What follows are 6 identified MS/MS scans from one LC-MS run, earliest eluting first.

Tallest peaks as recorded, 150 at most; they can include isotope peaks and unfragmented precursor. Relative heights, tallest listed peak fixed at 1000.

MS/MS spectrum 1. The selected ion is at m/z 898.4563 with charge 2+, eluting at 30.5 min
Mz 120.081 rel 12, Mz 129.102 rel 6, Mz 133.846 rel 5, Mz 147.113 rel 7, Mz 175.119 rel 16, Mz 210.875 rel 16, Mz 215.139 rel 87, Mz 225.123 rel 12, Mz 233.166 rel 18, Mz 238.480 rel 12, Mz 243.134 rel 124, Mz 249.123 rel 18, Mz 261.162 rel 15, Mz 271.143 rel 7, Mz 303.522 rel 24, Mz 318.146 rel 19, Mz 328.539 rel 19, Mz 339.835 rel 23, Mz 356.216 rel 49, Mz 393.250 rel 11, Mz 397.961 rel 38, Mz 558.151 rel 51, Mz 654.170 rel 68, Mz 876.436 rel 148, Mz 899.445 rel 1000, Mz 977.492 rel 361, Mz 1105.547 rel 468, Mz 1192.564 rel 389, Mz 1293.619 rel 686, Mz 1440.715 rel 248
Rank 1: EIIFTSGATESNNTAIK (99%)
Mods: none | Theoretical neutral mass: 1794.9000 Da | Bonds covered: 8 of 16 | From protein: cysteine desulfurase (CHLRE_02g146250v5, A0A2K3E3W0) | Precursor neutral mass: 1794.898 Da
Explained peaks: 120.081: imm(F), 129.102: y1-H2O, 147.113: y1, 215.139: a2, 225.123: b2-H2O, 233.166: int(IF-CO), 243.134: b2, 249.123: int(FT), 261.162: int(IF), 356.216: b3, 876.436: y8, 977.492: y9, 1105.547: y11, 1192.564: y12, 1293.619: y13, 1440.715: y14

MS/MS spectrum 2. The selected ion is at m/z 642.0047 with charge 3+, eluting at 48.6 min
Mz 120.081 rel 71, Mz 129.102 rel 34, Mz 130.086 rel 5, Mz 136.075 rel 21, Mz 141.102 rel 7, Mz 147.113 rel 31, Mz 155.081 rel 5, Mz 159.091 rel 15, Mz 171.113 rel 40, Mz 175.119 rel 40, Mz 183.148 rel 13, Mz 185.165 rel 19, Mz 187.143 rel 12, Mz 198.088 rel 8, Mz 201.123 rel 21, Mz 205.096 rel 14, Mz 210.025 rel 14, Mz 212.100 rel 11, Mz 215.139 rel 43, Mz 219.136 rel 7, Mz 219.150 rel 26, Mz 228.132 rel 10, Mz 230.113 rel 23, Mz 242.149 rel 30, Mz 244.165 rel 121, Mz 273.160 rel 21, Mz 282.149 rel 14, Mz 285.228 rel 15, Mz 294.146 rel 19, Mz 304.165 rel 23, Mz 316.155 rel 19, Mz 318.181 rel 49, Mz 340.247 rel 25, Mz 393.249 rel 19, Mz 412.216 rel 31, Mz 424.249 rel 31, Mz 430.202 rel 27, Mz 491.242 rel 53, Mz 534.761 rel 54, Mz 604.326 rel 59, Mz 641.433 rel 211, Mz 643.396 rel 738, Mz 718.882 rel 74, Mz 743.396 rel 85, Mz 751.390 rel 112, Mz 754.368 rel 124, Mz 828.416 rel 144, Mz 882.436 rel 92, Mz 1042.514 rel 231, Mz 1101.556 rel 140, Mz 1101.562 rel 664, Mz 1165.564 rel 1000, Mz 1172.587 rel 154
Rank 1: IGFVAGTIPADKVM[Oxidation]GFER (90%)
Mods: oxidation on M14 | Theoretical neutral mass: 1922.9924 Da | Bonds covered: 6 of 17 | From protein: V-type proton ATPase subunit a (CHLRE_09g402500v5, A8J1K0) | Precursor neutral mass: 1922.992 Da
Explained peaks: 120.081: imm(F), 171.113: b2, 175.119: y1, 230.113: int(AGT), 304.165: y2, 318.181: b3, 412.216: int(PADK), 534.761: y9^2+, 1101.562: y10-CH4SO, 1165.564: y10

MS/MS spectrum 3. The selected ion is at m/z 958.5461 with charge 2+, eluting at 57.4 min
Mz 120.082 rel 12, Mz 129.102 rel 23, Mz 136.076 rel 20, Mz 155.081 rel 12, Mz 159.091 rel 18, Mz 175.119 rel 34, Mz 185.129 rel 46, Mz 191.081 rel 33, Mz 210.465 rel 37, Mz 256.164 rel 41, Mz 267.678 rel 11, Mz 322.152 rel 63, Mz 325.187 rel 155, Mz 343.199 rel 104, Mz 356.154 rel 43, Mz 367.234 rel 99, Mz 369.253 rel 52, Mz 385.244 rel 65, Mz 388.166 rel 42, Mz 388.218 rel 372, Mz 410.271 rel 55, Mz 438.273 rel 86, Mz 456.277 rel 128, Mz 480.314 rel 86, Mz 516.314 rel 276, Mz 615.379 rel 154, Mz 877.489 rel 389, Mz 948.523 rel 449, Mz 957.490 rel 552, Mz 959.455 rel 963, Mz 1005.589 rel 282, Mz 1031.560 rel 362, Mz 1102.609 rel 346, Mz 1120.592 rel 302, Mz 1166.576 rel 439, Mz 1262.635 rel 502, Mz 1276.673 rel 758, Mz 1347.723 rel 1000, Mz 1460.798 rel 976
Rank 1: LAASILAGVDNIYVKPGSK (99%)
Mods: none | Theoretical neutral mass: 1915.0779 Da | Bonds covered: 11 of 18 | From protein: rRNA 2'-O-methyltransferase fibrillarin (CHLRE_02g077300v5, A8IA86) | Precursor neutral mass: 1915.078 Da
Explained peaks: 129.102: y1-H2O, 136.076: imm(Y), 155.081: int(PG), 185.129: b2, 256.164: b3, 325.187: b4-H2O, 343.199: b4, 385.244: int(ASIL), 388.218: y4, 438.273: b5-H2O, 456.277: b5, 516.314: y5, 615.379: y6, 1005.589: y9, 1102.609: y10-H2O, 1120.592: y10, 1276.673: y12, 1347.723: y13, 1460.798: y14

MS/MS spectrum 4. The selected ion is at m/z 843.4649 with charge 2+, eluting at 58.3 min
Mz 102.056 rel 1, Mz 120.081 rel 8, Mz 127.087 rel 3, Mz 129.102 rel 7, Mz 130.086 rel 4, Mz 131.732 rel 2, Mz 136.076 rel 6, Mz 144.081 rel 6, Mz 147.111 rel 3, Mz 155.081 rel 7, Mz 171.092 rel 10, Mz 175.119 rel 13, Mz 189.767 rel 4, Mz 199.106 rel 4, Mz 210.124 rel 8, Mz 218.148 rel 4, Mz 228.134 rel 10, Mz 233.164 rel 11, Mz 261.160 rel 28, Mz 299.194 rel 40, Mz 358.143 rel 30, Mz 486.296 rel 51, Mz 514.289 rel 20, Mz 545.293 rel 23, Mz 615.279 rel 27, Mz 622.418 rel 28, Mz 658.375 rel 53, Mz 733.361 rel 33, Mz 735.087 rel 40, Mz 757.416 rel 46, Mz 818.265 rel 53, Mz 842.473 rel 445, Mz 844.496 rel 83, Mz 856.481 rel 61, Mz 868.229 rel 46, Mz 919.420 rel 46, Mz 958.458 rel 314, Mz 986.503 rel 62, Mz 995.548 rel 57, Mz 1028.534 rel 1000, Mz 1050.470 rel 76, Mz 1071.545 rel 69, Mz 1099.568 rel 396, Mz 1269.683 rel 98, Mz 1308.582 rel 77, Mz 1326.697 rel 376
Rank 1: IFVGGLAPTVDEAQLR (90%)
Mods: none | Theoretical neutral mass: 1684.9148 Da | Bonds covered: 7 of 15 | From protein: RRM domain-containing protein (CHLRE_07g330300v5, A0A2K3DJU4) | Precursor neutral mass: 1684.915 Da
Explained peaks: 102.056: imm(E), 120.081: imm(F), 175.119: y1, 199.106: int(PT), 228.134: int(GGL), 233.164: a2, 261.160: b2, 856.481: b9, 1028.534: y9, 1099.568: y10, 1269.683: y12, 1326.697: y13

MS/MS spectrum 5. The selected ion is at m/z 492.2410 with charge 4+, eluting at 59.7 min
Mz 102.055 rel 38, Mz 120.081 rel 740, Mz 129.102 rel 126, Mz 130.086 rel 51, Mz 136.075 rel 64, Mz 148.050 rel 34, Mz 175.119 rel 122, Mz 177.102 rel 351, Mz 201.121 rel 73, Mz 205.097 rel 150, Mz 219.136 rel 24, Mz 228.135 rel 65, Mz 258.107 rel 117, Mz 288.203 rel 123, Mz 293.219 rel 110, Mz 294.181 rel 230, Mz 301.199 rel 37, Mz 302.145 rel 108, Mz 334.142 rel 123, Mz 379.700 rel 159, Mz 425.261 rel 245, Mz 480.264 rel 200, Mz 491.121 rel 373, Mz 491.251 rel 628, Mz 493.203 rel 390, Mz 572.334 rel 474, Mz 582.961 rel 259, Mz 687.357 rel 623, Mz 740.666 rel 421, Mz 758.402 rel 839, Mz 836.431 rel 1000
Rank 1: GFQEKDFEQVADFIHR (90%)
Mods: none | Theoretical neutral mass: 1964.9381 Da | Bonds covered: 6 of 15 | From protein: Serine hydroxymethyltransferase (CHLRE_09g411900v5, A8J4R9) | Precursor neutral mass: 1964.935 Da
Explained peaks: 102.055: imm(E), 120.081: imm(F), 175.119: y1, 177.102: a2, 205.097: b2, 228.135: int(QV), 258.107: int(QE), 379.700: y6^2+, 425.261: y3, 572.334: y4, 687.357: y5

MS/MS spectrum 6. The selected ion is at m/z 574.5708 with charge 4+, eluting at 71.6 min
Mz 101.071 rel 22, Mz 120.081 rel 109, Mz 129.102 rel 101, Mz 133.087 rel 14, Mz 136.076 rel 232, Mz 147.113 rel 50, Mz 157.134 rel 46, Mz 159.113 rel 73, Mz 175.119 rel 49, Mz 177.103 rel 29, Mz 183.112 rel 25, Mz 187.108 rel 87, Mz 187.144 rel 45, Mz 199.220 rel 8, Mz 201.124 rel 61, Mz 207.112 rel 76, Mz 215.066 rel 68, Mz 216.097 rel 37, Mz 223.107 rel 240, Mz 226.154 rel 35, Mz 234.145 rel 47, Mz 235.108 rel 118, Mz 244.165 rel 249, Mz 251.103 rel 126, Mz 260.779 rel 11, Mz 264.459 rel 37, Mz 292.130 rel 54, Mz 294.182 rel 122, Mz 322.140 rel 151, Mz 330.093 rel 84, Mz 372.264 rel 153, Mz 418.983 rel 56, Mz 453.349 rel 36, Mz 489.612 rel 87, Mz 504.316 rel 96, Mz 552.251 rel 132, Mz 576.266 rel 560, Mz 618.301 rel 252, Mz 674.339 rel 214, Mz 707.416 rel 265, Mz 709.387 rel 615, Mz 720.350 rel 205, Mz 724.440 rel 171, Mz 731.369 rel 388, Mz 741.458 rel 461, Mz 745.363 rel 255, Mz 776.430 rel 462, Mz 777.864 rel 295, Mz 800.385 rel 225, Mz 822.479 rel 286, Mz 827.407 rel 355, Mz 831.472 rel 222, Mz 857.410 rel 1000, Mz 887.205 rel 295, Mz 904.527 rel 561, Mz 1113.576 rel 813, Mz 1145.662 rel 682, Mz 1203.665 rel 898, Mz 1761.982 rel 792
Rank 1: VSYAITTDKLDALYQQLKPK (90%)
Mods: none | Theoretical neutral mass: 2294.2522 Da | Bonds covered: 8 of 19 | From protein: Dihydrolipoamide acetyltransferase component of pyruvate dehydrogenase complex (CHLRE_03g158900v5, A0A2K3DW88) | Precursor neutral mass: 2294.254 Da
Explained peaks: 101.071: imm(Q), 129.102: y1-H2O, 136.076: imm(Y), 147.113: y1, 159.113: a2, 187.108: b2, 226.154: y2-H2O, 244.165: y2, 322.140: int(SYA), 372.264: y3, 724.440: y6-NH3, 741.458: y6, 904.527: y7, 1203.665: y10, 1761.982: y15

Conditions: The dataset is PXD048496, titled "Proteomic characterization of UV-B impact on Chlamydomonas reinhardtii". The sample analysed here came from Chlamydomonas reinhardtii. Recorded for this sample: material: cells, membrane-enriched pellet; treatment: UV-B; time: 16 h; medium: High Salt Medium. The peptides come from proteins digested with trypsin. Note that the instrument was Q Exactive HF.